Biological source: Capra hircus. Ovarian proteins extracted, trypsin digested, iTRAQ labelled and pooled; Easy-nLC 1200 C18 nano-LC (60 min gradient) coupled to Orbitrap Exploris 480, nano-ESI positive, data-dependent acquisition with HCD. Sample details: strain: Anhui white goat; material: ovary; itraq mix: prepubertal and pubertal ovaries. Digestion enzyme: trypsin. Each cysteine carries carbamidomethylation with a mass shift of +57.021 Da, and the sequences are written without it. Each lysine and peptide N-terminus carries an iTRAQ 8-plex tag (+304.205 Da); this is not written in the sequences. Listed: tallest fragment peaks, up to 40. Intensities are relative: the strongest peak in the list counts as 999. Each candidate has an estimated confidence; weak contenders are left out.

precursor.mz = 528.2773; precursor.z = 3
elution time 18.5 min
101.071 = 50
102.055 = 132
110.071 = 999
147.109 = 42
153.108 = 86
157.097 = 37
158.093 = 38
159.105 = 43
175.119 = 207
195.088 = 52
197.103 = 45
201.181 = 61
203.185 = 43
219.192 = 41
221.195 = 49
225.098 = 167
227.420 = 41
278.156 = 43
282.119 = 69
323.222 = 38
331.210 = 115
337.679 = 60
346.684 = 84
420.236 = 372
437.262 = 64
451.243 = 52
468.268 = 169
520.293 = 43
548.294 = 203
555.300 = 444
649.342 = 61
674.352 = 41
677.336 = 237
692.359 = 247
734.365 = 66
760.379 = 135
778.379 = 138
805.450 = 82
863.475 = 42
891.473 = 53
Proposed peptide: DQETLHSHGVR
P(correct): 99%
Other candidates: none found
Intensity explained: 88%
Cleavages seen: 9 of 10
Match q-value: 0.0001
From protein: RanBP-type and C3HC4-type zinc finger-containing protein 1 (RBCK1, A0A452G7S2)
Position in protein: 110-120
Residues the ladder does not order: G9-V10
Annotation:
175.119 y1
331.210 y3
468.268 y4
555.300 y5
278.156 y5 2+
692.359 y6
346.684 y6 2+
805.450 y7
420.236 b1
548.294 b2
677.336 b3
778.379 b4
891.473 b5
158.093 y1-NH3
451.243 y4-NH3
674.352 y6-H2O
337.679 y6-H2O 2+
760.379 b4-H2O
649.342 a3
863.475 a5
157.097 GV internal
195.088 HG internal
197.103 HS-CO internal
225.098 HS internal
282.119 SHG internal
101.071 imm. Q
102.055 imm. E
110.071 imm. H